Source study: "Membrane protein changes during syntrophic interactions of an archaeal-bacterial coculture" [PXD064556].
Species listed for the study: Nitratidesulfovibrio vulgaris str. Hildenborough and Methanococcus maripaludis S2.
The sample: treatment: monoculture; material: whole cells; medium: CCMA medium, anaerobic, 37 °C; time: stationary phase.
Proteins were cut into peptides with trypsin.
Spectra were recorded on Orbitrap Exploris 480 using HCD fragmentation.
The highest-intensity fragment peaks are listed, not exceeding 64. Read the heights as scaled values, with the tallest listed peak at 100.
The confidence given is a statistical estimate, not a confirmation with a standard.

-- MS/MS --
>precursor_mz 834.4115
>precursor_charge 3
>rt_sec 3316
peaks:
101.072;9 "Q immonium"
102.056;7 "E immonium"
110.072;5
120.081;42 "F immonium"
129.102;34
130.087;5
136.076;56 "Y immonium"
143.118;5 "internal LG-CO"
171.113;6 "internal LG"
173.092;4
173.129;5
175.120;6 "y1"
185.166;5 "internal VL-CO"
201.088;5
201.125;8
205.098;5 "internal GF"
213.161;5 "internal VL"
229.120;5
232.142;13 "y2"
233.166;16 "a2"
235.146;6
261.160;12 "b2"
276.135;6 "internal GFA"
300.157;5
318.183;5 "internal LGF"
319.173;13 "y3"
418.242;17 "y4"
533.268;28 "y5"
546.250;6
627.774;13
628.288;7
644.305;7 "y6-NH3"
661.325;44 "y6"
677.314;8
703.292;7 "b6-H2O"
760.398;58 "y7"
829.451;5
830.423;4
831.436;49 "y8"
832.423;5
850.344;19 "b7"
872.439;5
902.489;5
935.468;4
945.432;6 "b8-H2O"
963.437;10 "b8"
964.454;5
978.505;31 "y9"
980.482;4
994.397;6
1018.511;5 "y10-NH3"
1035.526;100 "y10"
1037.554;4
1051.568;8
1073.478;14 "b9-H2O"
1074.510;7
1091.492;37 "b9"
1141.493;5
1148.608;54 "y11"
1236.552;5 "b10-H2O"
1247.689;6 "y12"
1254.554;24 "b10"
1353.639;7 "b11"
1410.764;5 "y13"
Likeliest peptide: LFTEDDELQYVLGFAVQDVSGR (65%); alternatively IFTEDDELQYVLGFAVQDVSGR (30%)
Leucine and isoleucine cannot be told apart here.
Neutral mass: 2500.213 Da